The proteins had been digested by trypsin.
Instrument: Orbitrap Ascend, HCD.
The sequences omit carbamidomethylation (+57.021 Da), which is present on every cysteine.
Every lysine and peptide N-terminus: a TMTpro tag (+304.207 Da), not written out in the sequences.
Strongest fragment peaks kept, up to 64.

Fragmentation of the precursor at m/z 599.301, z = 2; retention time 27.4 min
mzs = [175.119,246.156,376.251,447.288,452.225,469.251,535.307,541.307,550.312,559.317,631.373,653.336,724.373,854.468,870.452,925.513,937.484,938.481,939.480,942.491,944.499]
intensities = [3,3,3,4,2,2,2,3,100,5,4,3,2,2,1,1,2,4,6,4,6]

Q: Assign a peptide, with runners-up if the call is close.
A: AAPSPGS[Phospho]AR
Probability correct: 0.95

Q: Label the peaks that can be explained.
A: y(1) (175.119) | y(2) (246.156) | b(1) (376.251) | b(2) (447.288) | b(4) (631.373) | y(5)-H3PO4 (469.251) | y(7)-H3PO4 (653.336) | y(8)-H3PO4 (724.373) | b(7)-H3PO4 (854.468) | b(8)-H3PO4 (925.513) | precursor-H3PO4^2 (550.312)

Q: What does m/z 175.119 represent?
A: Peak m/z 175.119 -> y(1): the last residue (R), charge 1+.

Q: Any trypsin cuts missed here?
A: The peptide contains none.

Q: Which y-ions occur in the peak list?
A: y1 and y2.

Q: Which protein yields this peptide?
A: Cdc42 effector protein 4 (CDC42EP4, Q9H3Q1), residues 289 to 297.